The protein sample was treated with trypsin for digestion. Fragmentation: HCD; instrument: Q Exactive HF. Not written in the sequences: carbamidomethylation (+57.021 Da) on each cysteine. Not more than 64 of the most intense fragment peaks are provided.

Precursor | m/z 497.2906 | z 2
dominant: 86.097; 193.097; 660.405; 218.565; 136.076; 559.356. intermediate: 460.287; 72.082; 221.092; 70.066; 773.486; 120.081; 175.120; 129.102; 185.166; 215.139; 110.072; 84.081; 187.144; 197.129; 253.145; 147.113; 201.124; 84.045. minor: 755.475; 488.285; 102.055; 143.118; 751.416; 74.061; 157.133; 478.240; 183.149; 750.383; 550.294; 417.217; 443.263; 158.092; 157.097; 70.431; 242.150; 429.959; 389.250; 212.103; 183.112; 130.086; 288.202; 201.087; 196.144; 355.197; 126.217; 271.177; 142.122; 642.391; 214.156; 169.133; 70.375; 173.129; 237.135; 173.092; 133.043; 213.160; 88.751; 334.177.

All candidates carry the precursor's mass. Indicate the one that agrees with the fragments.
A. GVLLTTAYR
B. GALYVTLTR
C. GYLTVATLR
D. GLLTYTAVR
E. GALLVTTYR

Candidate C: GYLTVATLR.

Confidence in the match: 0.99
Fragment matches: imm. V (72.082), imm. T (74.061), imm. L/I (86.097), imm. Y (136.076), y1-NH3 (158.092), int. AT (173.092), int. TV-CO (173.129), y1 (175.120), int. TV-H2O (183.112), int. LT-CO (187.144), a2 (193.097), int. LT-H2O (197.129), int. TV (201.124), int. LT (215.139), b2 (221.092), y2-NH3 (271.177), y2 (288.202), b3 (334.177), y3 (389.250), b4-H2O (417.217), y4-NH3 (443.263), y4 (460.287), precursor-H2O++ (488.285), y5 (559.356), y6-H2O (642.391), y6 (660.405), y7-H2O (755.475), y7 (773.486)